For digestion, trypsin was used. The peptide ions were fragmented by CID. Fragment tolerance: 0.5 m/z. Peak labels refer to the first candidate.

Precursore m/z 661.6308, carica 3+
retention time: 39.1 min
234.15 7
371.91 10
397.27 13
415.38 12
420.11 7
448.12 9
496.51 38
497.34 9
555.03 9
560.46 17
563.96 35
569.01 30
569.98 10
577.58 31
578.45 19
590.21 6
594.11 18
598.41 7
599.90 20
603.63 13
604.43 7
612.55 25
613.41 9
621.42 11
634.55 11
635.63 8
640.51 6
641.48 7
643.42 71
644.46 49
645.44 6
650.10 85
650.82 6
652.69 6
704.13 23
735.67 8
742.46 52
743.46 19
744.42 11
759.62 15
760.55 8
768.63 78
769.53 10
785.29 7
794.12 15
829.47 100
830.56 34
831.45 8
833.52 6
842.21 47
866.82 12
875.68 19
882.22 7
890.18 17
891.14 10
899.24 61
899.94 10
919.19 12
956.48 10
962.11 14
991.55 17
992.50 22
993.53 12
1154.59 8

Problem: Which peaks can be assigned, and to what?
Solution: 234.15: y2; 371.91: y6++; 397.27: y3; 415.38: y7++; 448.12: b4; 496.51: y4 or b9++; 569.01: b10-H2O++; 577.58: b10++ or b5; 599.90: y15+++; 612.55: b11-H2O++; 621.42: b11++; 643.42: y5; 704.13: y12++; 742.46: y6; 743.46: y6 13C; 759.62: y13-H2O++; 768.63: y13++; 794.12: b14++; 829.47: y7; 830.56: y7 13C; 842.21: y14++; 875.68: b15++; 890.18: y15-H2O++; 899.24: y15++; 919.19: b16++; 956.48: y16++; 991.55: b9; 992.50: y8; 993.53: y8 13C; 1154.59: b10

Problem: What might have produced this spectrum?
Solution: ADNFEKDGNYSVM(ox)VYSK
Reliability: very strong

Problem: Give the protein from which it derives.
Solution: Ig-like domain (Group 3) (SAMN02745229_03264, A0A1M6C3D4, Butyrivibrio fibrisolvens), residues 1216 to 1232.

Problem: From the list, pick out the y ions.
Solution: y2, y3, y5, y6, y7, y8, y12, y13, y14, y15 and y16.